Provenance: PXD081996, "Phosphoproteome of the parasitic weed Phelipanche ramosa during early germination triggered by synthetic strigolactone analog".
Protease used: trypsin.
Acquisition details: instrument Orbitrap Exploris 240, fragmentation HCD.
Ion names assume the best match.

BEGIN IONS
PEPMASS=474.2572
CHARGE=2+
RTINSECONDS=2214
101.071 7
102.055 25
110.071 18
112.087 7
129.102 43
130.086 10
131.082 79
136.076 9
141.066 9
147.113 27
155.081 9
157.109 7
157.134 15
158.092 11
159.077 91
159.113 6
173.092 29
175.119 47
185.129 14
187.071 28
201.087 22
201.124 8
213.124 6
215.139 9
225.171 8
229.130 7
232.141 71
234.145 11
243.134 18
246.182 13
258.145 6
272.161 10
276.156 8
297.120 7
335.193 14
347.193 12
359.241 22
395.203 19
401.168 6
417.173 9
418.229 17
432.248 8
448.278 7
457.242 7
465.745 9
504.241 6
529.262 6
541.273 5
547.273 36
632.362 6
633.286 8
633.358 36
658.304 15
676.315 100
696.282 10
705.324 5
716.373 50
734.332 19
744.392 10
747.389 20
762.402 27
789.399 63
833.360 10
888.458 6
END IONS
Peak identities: [(112.09, "immonium R-17"), (136.08, "immonium Y"), (157.11, "y1-18"), (158.09, "y1-17"), (175.12, "y1"), (232.14, "y2"), (465.75, "precursor-17^2+"), (716.37, "b6")]
Matches: {"RLPAYDGR": "likely, 75%"}
Neutral mass: 946.500 Da